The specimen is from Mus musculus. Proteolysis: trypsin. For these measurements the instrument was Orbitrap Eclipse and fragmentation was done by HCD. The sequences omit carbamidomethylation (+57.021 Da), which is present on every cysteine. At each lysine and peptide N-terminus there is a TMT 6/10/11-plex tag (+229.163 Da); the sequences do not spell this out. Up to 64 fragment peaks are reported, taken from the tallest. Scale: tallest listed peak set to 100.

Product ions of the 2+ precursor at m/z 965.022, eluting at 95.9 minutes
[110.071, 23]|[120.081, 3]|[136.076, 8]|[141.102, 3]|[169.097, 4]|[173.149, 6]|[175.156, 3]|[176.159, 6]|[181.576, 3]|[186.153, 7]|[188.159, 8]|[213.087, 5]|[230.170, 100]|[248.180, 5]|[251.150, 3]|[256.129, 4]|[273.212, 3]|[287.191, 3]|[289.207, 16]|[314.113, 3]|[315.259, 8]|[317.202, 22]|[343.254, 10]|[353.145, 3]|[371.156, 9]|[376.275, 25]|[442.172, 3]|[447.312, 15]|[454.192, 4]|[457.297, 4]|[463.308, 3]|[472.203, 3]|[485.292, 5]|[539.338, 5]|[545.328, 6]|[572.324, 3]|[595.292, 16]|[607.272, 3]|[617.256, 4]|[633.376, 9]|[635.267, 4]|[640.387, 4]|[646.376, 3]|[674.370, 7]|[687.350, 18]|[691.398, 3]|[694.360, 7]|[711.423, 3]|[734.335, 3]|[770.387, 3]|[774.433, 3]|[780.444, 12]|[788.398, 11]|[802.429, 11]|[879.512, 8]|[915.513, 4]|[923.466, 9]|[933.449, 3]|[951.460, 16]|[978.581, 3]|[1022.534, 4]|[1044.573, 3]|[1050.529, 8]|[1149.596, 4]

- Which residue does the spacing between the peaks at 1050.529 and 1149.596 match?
  The spacing of 99.067 matches valine (V), whose residue mass is 99.068.

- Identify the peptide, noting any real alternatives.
  SPASDTYVVFGEAK, secure, 99%

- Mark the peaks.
  120.081 = imm. F, 136.076 = imm. Y, 230.170 = intact tag, 256.129 = internal-PAS, 289.207 = a1+, 317.202 = b1+, 371.156 = internal-PASD, 376.275 = y1+, 447.312 = y2+, 457.297 = a3+, 472.203 = internal-PASDT, 485.292 = b3+, 572.324 = b4+, 633.376 = y4+, 635.267 = internal-PASDTY, 687.350 = b5+, 770.387 = b6-H2O+, 780.444 = y5+, 788.398 = b6+, 879.512 = y6+, 923.466 = a7+, 933.449 = b7-H2O+, 951.460 = b7+, 978.581 = y7+, 1022.534 = a8+, 1050.529 = b8+, 1149.596 = b9+

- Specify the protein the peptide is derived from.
  NAC-alpha domain-containing protein 1 (Nacad, Q5SWP3), residues 1398 to 1411.

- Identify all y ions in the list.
  y1, y2, y4, y5, y6 and y7.

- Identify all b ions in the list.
  b1, b3, b4, b5, b6, b7, b8 and b9.

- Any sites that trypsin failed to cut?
  Zero.